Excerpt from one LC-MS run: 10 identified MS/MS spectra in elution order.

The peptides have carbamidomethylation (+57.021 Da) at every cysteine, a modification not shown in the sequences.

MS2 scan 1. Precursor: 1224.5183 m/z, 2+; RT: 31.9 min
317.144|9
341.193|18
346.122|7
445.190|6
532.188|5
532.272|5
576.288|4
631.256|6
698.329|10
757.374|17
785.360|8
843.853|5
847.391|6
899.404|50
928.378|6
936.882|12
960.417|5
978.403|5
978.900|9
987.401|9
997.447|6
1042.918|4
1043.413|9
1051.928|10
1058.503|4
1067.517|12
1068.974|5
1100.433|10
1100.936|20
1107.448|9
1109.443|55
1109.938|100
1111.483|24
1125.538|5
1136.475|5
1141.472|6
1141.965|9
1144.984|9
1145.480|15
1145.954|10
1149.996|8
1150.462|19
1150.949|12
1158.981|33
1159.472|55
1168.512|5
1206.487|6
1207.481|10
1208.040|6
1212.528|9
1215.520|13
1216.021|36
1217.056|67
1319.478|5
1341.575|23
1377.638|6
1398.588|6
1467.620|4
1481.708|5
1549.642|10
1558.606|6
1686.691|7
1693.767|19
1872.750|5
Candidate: PSRPMESNPDTEGCQGETEDVL (99%)
Measured neutral mass: 2447.022 Da
Explained peaks:
317.144|9 = unassigned
341.193|18 = b3
346.122|7 = DTE internal
445.190|6 = TEDV internal
532.188|5 = unassigned
532.272|5 = unassigned
576.288|4 = y5
631.256|6 = unassigned
698.329|10 = b6
757.374|17 = unassigned
785.360|8 = b7
843.853|5 = b15++
847.391|6 = unassigned
899.404|50 = b8
928.378|6 = b17-NH3++
936.882|12 = b17++
960.417|5 = unassigned
978.403|5 = b18-H2O++
978.900|9 = b18-NH3++
987.401|9 = b18++
997.447|6 = unassigned
1042.918|4 = b19-H2O++
1043.413|9 = b19-NH3++
1051.928|10 = b19++
1058.503|4 = unassigned
1067.517|12 = unassigned
1068.974|5 = unassigned
1100.433|10 = b20-H2O++
1100.936|20 = b20-NH3++
1107.448|9 = y10
1109.443|55 = b20++
1109.938|100 = b20++ isotope
1111.483|24 = b10
1125.538|5 = unassigned
1136.475|5 = unassigned
1141.472|6 = unassigned
1141.965|9 = unassigned
1144.984|9 = unassigned
1145.480|15 = unassigned
1145.954|10 = unassigned
1149.996|8 = unassigned
1150.462|19 = b21-NH3++
1150.949|12 = unassigned
1158.981|33 = b21++
1159.472|55 = unassigned
1168.512|5 = unassigned
1206.487|6 = unassigned
1207.481|10 = unassigned
1208.040|6 = unassigned
1212.528|9 = b11
1215.520|13 = precursor-H2O++
1216.021|36 = precursor-NH3++
1217.056|67 = unassigned
1319.478|5 = unassigned
1341.575|23 = b12
1377.638|6 = unassigned
1398.588|6 = b13
1467.620|4 = unassigned
1481.708|5 = unassigned
1549.642|10 = y14
1558.606|6 = b14
1686.691|7 = b15
1693.767|19 = unassigned
1872.750|5 = b17

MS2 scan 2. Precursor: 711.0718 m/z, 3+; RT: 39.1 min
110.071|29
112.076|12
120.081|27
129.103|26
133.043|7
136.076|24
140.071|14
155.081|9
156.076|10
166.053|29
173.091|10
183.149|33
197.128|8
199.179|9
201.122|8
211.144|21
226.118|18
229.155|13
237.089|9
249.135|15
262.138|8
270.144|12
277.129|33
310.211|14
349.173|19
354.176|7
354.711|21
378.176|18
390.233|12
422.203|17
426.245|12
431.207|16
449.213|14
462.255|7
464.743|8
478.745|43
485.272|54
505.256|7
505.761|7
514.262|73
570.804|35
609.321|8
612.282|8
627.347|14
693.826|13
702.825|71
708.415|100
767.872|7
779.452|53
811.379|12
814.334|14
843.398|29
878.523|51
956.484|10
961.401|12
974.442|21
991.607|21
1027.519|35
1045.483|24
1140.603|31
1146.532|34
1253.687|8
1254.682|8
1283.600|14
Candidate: AGRDVGSAELALLVAPGKPRPG (90%)
Measured neutral mass: 2130.194 Da
Explained peaks:
110.071|29 = unassigned
112.076|12 = unassigned
120.081|27 = unassigned
129.103|26 = unassigned
133.043|7 = unassigned
136.076|24 = unassigned
140.071|14 = unassigned
155.081|9 = y2-H2O
156.076|10 = unassigned
166.053|29 = unassigned
173.091|10 = y2
183.149|33 = unassigned
197.128|8 = unassigned
199.179|9 = unassigned
201.122|8 = unassigned
211.144|21 = unassigned
226.118|18 = APG internal
229.155|13 = unassigned
237.089|9 = unassigned
249.135|15 = unassigned
262.138|8 = unassigned
270.144|12 = unassigned
277.129|33 = unassigned
310.211|14 = unassigned
349.173|19 = unassigned
354.176|7 = unassigned
354.711|21 = y7++
378.176|18 = unassigned
390.233|12 = y8++
422.203|17 = b9++
426.245|12 = y4
431.207|16 = unassigned
449.213|14 = unassigned
462.255|7 = unassigned
464.743|8 = unassigned
478.745|43 = b10++
485.272|54 = unassigned
505.256|7 = b11-H2O++
505.761|7 = b11-H2O++ isotope
514.262|73 = b11++
570.804|35 = b12++
609.321|8 = unassigned
612.282|8 = unassigned
627.347|14 = b13++
693.826|13 = unassigned
702.825|71 = unassigned
708.415|100 = y7
767.872|7 = unassigned
779.452|53 = y8
811.379|12 = unassigned
814.334|14 = unassigned
843.398|29 = b9
878.523|51 = y9
956.484|10 = b10
961.401|12 = unassigned
974.442|21 = unassigned
991.607|21 = y10
1027.519|35 = b11
1045.483|24 = unassigned
1140.603|31 = b12
1146.532|34 = unassigned
1253.687|8 = b13
1254.682|8 = b13 isotope
1283.600|14 = unassigned

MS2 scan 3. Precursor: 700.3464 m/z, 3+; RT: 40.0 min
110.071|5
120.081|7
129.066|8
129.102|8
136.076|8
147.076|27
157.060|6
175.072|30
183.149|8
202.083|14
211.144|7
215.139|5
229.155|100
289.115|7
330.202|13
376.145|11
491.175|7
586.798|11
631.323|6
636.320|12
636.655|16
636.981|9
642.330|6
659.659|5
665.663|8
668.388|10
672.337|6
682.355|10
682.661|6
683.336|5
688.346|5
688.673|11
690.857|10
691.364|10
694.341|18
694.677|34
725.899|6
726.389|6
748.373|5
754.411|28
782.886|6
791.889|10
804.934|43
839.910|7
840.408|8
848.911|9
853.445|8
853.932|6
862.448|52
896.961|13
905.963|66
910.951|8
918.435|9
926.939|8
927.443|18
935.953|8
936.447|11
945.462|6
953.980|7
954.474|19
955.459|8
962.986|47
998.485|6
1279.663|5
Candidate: SSNSDTGDLQESLKHGLTPI (90%)
Measured neutral mass: 2098.017 Da
Explained peaks:
110.071|5 = Imm-H
120.081|7 = unassigned
129.066|8 = unassigned
129.102|8 = unassigned
136.076|8 = unassigned
147.076|27 = a2
157.060|6 = b2-H2O
175.072|30 = b2
183.149|8 = unassigned
202.083|14 = SN internal
211.144|7 = y2-H2O
215.139|5 = LT internal
229.155|100 = y2
289.115|7 = b3
330.202|13 = y3
376.145|11 = b4
491.175|7 = b5
586.798|11 = unassigned
631.323|6 = unassigned
636.320|12 = unassigned
636.655|16 = unassigned
636.981|9 = unassigned
642.330|6 = y18+++
659.659|5 = unassigned
665.663|8 = unassigned
668.388|10 = y12++
672.337|6 = unassigned
682.355|10 = unassigned
682.661|6 = unassigned
683.336|5 = unassigned
688.346|5 = unassigned
688.673|11 = unassigned
690.857|10 = unassigned
691.364|10 = unassigned
694.341|18 = precursor-H2O+++
694.677|34 = precursor-NH3+++
725.899|6 = y13++
726.389|6 = unassigned
748.373|5 = unassigned
754.411|28 = y14++
782.886|6 = unassigned
791.889|10 = unassigned
804.934|43 = y15++
839.910|7 = unassigned
840.408|8 = unassigned
848.911|9 = unassigned
853.445|8 = y16-H2O++
853.932|6 = y16-NH3++
862.448|52 = y16++
896.961|13 = y17-H2O++
905.963|66 = y17++
910.951|8 = unassigned
918.435|9 = unassigned
926.939|8 = b18-H2O++
927.443|18 = unassigned
935.953|8 = unassigned
936.447|11 = unassigned
945.462|6 = unassigned
953.980|7 = y18-H2O++
954.474|19 = y18-NH3++
955.459|8 = unassigned
962.986|47 = y18++
998.485|6 = unassigned
1279.663|5 = unassigned

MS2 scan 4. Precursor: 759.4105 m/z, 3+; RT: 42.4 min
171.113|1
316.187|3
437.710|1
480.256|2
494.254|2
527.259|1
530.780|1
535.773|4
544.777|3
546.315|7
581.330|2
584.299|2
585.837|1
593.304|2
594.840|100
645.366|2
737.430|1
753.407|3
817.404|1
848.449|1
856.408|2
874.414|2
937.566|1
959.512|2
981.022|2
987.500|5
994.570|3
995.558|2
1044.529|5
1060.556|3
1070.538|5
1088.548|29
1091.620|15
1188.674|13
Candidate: EQQRQFGLTPPGSLRPPAPSL (90%)
Measured neutral mass: 2275.210 Da
Explained peaks:
171.113|1 = GL internal
316.187|3 = y3
437.710|1 = b7++
480.256|2 = unassigned
494.254|2 = b8++
527.259|1 = unassigned
530.780|1 = unassigned
535.773|4 = b9-H2O++
544.777|3 = b9++
546.315|7 = y11++
581.330|2 = y6
584.299|2 = b10-H2O++
585.837|1 = y12-H2O++
593.304|2 = b10++
594.840|100 = y12++
645.366|2 = y13++
737.430|1 = y7
753.407|3 = precursor-H2O+++
817.404|1 = unassigned
848.449|1 = b15++
856.408|2 = b7-H2O
874.414|2 = b7
937.566|1 = unassigned
959.512|2 = a8
981.022|2 = b18++
987.500|5 = b8
994.570|3 = y10
995.558|2 = unassigned
1044.529|5 = unassigned
1060.556|3 = a9
1070.538|5 = b9-H2O
1088.548|29 = b9
1091.620|15 = y11
1188.674|13 = y12

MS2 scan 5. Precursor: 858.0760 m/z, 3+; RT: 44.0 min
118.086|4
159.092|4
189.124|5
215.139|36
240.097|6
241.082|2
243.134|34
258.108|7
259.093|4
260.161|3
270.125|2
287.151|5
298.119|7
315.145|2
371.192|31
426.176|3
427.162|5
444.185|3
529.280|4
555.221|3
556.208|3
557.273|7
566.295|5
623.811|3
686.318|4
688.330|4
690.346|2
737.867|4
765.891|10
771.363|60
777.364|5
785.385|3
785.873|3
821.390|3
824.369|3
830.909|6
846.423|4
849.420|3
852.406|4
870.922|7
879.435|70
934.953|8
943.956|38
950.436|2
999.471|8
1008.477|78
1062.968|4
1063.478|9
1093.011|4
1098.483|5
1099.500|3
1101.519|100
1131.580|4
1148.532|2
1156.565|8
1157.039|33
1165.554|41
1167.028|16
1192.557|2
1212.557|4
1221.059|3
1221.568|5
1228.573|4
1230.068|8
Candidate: LEQWEEPWVEDRERPEFQAV (99%)
Measured neutral mass: 2571.206 Da
Explained peaks:
118.086|4 = y1
159.092|4 = Imm-W
189.124|5 = y2
215.139|36 = a2
240.097|6 = EQ-H2O internal
241.082|2 = EE-H2O internal
243.134|34 = b2
258.108|7 = EQ internal
259.093|4 = EE internal
260.161|3 = unassigned
270.125|2 = unassigned
287.151|5 = QW-CO internal
298.119|7 = unassigned
315.145|2 = QW internal
371.192|31 = b3
426.176|3 = EQW-H2O internal
427.162|5 = unassigned
444.185|3 = EQW internal
529.280|4 = a4
555.221|3 = unassigned
556.208|3 = unassigned
557.273|7 = b4
566.295|5 = y9++
623.811|3 = y10++
686.318|4 = b5
688.330|4 = y11++
690.346|2 = y6
737.867|4 = y12++
765.891|10 = unassigned
771.363|60 = unassigned
777.364|5 = y18+++
785.385|3 = unassigned
785.873|3 = unassigned
821.390|3 = unassigned
824.369|3 = unassigned
830.909|6 = y13++
846.423|4 = unassigned
849.420|3 = unassigned
852.406|4 = precursor-NH3+++
870.922|7 = y14-NH3++
879.435|70 = y14++
934.953|8 = y15-H2O++
943.956|38 = y15++
950.436|2 = unassigned
999.471|8 = y16-H2O++
1008.477|78 = y16++
1062.968|4 = unassigned
1063.478|9 = unassigned
1093.011|4 = y17-NH3++
1098.483|5 = b8
1099.500|3 = unassigned
1101.519|100 = y17++
1131.580|4 = y9
1148.532|2 = unassigned
1156.565|8 = unassigned
1157.039|33 = y18-NH3++
1165.554|41 = y18++
1167.028|16 = unassigned
1192.557|2 = b18++
1212.557|4 = unassigned
1221.059|3 = y19-H2O++
1221.568|5 = y19-NH3++
1228.573|4 = unassigned
1230.068|8 = y19++

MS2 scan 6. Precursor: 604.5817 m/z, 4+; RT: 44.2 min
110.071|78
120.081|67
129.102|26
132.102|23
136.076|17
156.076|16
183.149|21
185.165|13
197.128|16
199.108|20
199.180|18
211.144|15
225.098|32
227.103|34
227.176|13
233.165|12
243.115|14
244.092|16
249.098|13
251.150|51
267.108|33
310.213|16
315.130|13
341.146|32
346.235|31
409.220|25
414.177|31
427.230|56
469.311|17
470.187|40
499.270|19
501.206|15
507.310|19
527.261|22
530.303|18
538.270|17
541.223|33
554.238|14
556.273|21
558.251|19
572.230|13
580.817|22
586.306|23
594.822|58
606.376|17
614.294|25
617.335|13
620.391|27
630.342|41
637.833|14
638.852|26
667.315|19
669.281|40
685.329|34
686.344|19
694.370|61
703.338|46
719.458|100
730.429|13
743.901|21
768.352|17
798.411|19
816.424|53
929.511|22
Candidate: LHKQIVPENEAQVILFEHSAL (99%)
Measured neutral mass: 2414.298 Da
Explained peaks:
110.071|78 = Imm-H
120.081|67 = Imm-F
129.102|26 = unassigned
132.102|23 = y1
136.076|17 = unassigned
156.076|16 = unassigned
183.149|21 = unassigned
185.165|13 = unassigned
197.128|16 = VP internal
199.108|20 = PE-CO internal
199.180|18 = IL-CO internal
211.144|15 = unassigned
225.098|32 = HS internal
227.103|34 = PE internal
227.176|13 = IL internal
233.165|12 = unassigned
243.115|14 = unassigned
244.092|16 = EN internal
249.098|13 = EH-H2O internal
251.150|51 = b2
267.108|33 = EH internal
310.213|16 = IVP internal
315.130|13 = NEA internal
341.146|32 = PEN internal
346.235|31 = unassigned
409.220|25 = y4-H2O
414.177|31 = FEH internal
427.230|56 = y4
469.311|17 = KQIV internal
470.187|40 = PENE internal
499.270|19 = unassigned
501.206|15 = FEHS internal
507.310|19 = b4
527.261|22 = LFEH internal
530.303|18 = b9++
538.270|17 = unassigned
541.223|33 = PENEA internal
554.238|14 = unassigned
556.273|21 = y5
558.251|19 = unassigned
572.230|13 = unassigned
580.817|22 = unassigned
586.306|23 = b10-NH3++
594.822|58 = b10++
606.376|17 = unassigned
614.294|25 = unassigned
617.335|13 = unassigned
620.391|27 = b5
630.342|41 = b11++
637.833|14 = unassigned
638.852|26 = unassigned
667.315|19 = unassigned
669.281|40 = PENEAQ internal
685.329|34 = y6-H2O
686.344|19 = unassigned
694.370|61 = b12++
703.338|46 = y6
719.458|100 = b6
730.429|13 = unassigned
743.901|21 = b13++
768.352|17 = unassigned
798.411|19 = y7-H2O
816.424|53 = y7
929.511|22 = y8

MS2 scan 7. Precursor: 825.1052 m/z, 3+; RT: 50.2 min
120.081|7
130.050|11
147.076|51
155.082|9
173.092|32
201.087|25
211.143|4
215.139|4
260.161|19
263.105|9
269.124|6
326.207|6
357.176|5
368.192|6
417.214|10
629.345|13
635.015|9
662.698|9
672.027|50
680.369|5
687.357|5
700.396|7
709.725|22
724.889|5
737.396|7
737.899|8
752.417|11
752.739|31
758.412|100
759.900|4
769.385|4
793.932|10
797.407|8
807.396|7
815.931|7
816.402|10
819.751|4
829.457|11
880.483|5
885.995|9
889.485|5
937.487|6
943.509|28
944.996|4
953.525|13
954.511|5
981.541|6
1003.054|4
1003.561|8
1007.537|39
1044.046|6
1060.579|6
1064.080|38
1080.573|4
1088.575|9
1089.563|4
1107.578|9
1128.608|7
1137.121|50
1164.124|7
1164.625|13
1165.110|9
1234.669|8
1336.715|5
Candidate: AEPGNVQALCGRALVHLALDQLQ (90%)
Measured neutral mass: 2472.294 Da
Explained peaks:
120.081|7 = unassigned
130.050|11 = y1-NH3
147.076|51 = y1
155.082|9 = unassigned
173.092|32 = a2
201.087|25 = b2
211.143|4 = unassigned
215.139|4 = unassigned
260.161|19 = y2
263.105|9 = unassigned
269.124|6 = PGN internal
326.207|6 = unassigned
357.176|5 = LDQ internal
368.192|6 = PGNV internal
417.214|10 = unassigned
629.345|13 = unassigned
635.015|9 = unassigned
662.698|9 = unassigned
672.027|50 = unassigned
680.369|5 = unassigned
687.357|5 = y6
700.396|7 = unassigned
709.725|22 = unassigned
724.889|5 = unassigned
737.396|7 = unassigned
737.899|8 = unassigned
752.417|11 = unassigned
752.739|31 = unassigned
758.412|100 = y21+++
759.900|4 = b15-H2O++
769.385|4 = unassigned
793.932|10 = unassigned
797.407|8 = unassigned
807.396|7 = unassigned
815.931|7 = unassigned
816.402|10 = unassigned
819.751|4 = unassigned
829.457|11 = unassigned
880.483|5 = y16-H2O++
885.995|9 = unassigned
889.485|5 = y16++
937.487|6 = unassigned
943.509|28 = unassigned
944.996|4 = y17-NH3++
953.525|13 = y17++
954.511|5 = unassigned
981.541|6 = unassigned
1003.054|4 = y18++
1003.561|8 = y18++ isotope
1007.537|39 = unassigned
1044.046|6 = unassigned
1060.579|6 = unassigned
1064.080|38 = unassigned
1080.573|4 = unassigned
1088.575|9 = y20++
1089.563|4 = unassigned
1107.578|9 = b21++
1128.608|7 = y21-NH3++
1137.121|50 = y21++
1164.124|7 = b22++
1164.625|13 = b22++ isotope
1165.110|9 = unassigned
1234.669|8 = unassigned
1336.715|5 = unassigned

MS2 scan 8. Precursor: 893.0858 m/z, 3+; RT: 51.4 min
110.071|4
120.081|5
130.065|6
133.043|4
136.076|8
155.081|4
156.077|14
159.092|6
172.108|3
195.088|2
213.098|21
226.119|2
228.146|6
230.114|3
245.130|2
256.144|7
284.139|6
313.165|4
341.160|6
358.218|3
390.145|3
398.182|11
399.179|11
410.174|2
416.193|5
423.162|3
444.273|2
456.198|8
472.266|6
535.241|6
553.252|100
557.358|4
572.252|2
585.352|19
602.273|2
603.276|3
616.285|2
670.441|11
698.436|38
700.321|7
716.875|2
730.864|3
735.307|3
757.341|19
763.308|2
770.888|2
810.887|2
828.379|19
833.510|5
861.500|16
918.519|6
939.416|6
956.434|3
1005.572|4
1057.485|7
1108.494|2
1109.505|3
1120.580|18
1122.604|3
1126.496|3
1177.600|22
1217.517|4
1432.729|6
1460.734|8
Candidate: RAPFLIYGSDGPWCTQAGFPGWGH (99%)
Measured neutral mass: 2676.236 Da
Explained peaks:
110.071|4 = Imm-H
120.081|5 = Imm-F
130.065|6 = unassigned
133.043|4 = Imm-C(cam)
136.076|8 = Imm-Y
155.081|4 = GP internal
156.077|14 = y1
159.092|6 = Imm-W
172.108|3 = unassigned
195.088|2 = y2-H2O
213.098|21 = y2
226.119|2 = unassigned
228.146|6 = b2
230.114|3 = TQ internal
245.130|2 = PF internal
256.144|7 = PW-CO internal
284.139|6 = PW internal
313.165|4 = unassigned
341.160|6 = GPW internal
358.218|3 = unassigned
390.145|3 = CTQ internal
398.182|11 = PGWG internal
399.179|11 = y3
410.174|2 = unassigned
416.193|5 = unassigned
423.162|3 = unassigned
444.273|2 = a4
456.198|8 = y4
472.266|6 = b4
535.241|6 = unassigned
553.252|100 = y5
557.358|4 = a5
572.252|2 = unassigned
585.352|19 = b5
602.273|2 = unassigned
603.276|3 = unassigned
616.285|2 = unassigned
670.441|11 = a6
698.436|38 = b6
700.321|7 = y6
716.875|2 = unassigned
730.864|3 = b13++
735.307|3 = unassigned
757.341|19 = y7
763.308|2 = unassigned
770.888|2 = unassigned
810.887|2 = b14++
828.379|19 = y8
833.510|5 = a7
861.500|16 = b7
918.519|6 = b8
939.416|6 = y9-NH3
956.434|3 = y9
1005.572|4 = unassigned
1057.485|7 = y10
1108.494|2 = unassigned
1109.505|3 = unassigned
1120.580|18 = b10
1122.604|3 = unassigned
1126.496|3 = unassigned
1177.600|22 = b11
1217.517|4 = y11
1432.729|6 = a13
1460.734|8 = b13

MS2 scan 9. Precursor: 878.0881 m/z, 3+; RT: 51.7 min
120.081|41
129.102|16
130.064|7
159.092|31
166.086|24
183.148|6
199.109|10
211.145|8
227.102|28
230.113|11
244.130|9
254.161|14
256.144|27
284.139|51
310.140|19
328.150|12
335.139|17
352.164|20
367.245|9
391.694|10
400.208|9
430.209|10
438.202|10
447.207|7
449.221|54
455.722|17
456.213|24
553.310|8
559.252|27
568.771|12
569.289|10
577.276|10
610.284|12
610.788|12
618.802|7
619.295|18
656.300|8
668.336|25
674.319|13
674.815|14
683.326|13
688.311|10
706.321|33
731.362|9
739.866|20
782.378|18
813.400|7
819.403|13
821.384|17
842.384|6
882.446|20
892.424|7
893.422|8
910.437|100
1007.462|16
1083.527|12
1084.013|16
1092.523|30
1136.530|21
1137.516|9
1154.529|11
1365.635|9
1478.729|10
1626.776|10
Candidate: RPLGEDNQPETQLFWDKEPWF (99%)
Measured neutral mass: 2631.242 Da
Explained peaks:
120.081|41 = Imm-F
129.102|16 = unassigned
130.064|7 = unassigned
159.092|31 = Imm-W
166.086|24 = y1
183.148|6 = PL-CO internal
199.109|10 = PE-CO internal
211.145|8 = PL internal
227.102|28 = PE internal
230.113|11 = TQ internal
244.130|9 = DK internal
254.161|14 = b2
256.144|27 = PW-CO internal
284.139|51 = PW internal
310.140|19 = PET-H2O internal
328.150|12 = PET internal
335.139|17 = unassigned
352.164|20 = y2
367.245|9 = b3
391.694|10 = b7++
400.208|9 = unassigned
430.209|10 = WDK internal
438.202|10 = unassigned
447.207|7 = b8-NH3++
449.221|54 = y3
455.722|17 = b8++
456.213|24 = QPET internal
553.310|8 = b5
559.252|27 = WDKE internal
568.771|12 = b10++
569.289|10 = PETQL internal
577.276|10 = FWDK internal
610.284|12 = b11-H2O++
610.788|12 = b11-H2O++ isotope
618.802|7 = unassigned
619.295|18 = b11++
656.300|8 = unassigned
668.336|25 = b6
674.319|13 = b12-H2O++
674.815|14 = b12-NH3++
683.326|13 = b12++
688.311|10 = unassigned
706.321|33 = unassigned
731.362|9 = unassigned
739.866|20 = b13++
782.378|18 = b7
813.400|7 = b14++
819.403|13 = unassigned
821.384|17 = y6
842.384|6 = unassigned
882.446|20 = a8
892.424|7 = b8-H2O
893.422|8 = unassigned
910.437|100 = b8
1007.462|16 = y7
1083.527|12 = b18-H2O++
1084.013|16 = b18-NH3++
1092.523|30 = b18++
1136.530|21 = b10
1137.516|9 = unassigned
1154.529|11 = y8
1365.635|9 = b12
1478.729|10 = b13
1626.776|10 = unassigned

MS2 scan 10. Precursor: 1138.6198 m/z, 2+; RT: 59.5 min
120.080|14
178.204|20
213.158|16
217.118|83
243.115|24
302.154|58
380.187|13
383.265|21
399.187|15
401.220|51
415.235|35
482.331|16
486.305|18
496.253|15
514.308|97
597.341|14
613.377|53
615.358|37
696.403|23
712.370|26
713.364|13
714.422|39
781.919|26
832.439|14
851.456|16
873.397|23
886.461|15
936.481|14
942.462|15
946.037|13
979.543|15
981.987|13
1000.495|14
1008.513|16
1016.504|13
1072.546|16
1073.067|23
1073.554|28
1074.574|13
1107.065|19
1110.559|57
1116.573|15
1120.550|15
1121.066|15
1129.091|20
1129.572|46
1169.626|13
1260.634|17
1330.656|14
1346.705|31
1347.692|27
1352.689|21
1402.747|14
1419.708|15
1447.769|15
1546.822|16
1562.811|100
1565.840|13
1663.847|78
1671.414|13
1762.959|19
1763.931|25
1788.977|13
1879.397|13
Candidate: MAVVLVTPLGNGDLALKFGYPT (90%)
Measured neutral mass: 2275.225 Da
Explained peaks:
120.080|14 = Imm-F
178.204|20 = unassigned
213.158|16 = unassigned
217.118|83 = y2
243.115|24 = unassigned
302.154|58 = b3
380.187|13 = y3
383.265|21 = AVVL internal
399.187|15 = unassigned
401.220|51 = b4
415.235|35 = unassigned
482.331|16 = unassigned
486.305|18 = unassigned
496.253|15 = unassigned
514.308|97 = b5
597.341|14 = unassigned
613.377|53 = b6
615.358|37 = unassigned
696.403|23 = b7-H2O
712.370|26 = y6
713.364|13 = unassigned
714.422|39 = b7
781.919|26 = y15++
832.439|14 = y16++
851.456|16 = unassigned
873.397|23 = unassigned
886.461|15 = unassigned
936.481|14 = unassigned
942.462|15 = unassigned
946.037|13 = unassigned
979.543|15 = y19-NH3++
981.987|13 = unassigned
1000.495|14 = unassigned
1008.513|16 = unassigned
1016.504|13 = unassigned
1072.546|16 = unassigned
1073.067|23 = unassigned
1073.554|28 = unassigned
1074.574|13 = unassigned
1107.065|19 = unassigned
1110.559|57 = unassigned
1116.573|15 = unassigned
1120.550|15 = unassigned
1121.066|15 = unassigned
1129.091|20 = unassigned
1129.572|46 = unassigned
1169.626|13 = unassigned
1260.634|17 = unassigned
1330.656|14 = unassigned
1346.705|31 = unassigned
1347.692|27 = unassigned
1352.689|21 = y13
1402.747|14 = unassigned
1419.708|15 = unassigned
1447.769|15 = y14-H2O
1546.822|16 = unassigned
1562.811|100 = y15
1565.840|13 = unassigned
1663.847|78 = y16
1671.414|13 = unassigned
1762.959|19 = y17
1763.931|25 = unassigned
1788.977|13 = unassigned
1879.397|13 = unassigned

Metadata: Experimental condition: run type: standard. Fragment ions were generated by HCD. No biological sample was used; the peptides were synthesised.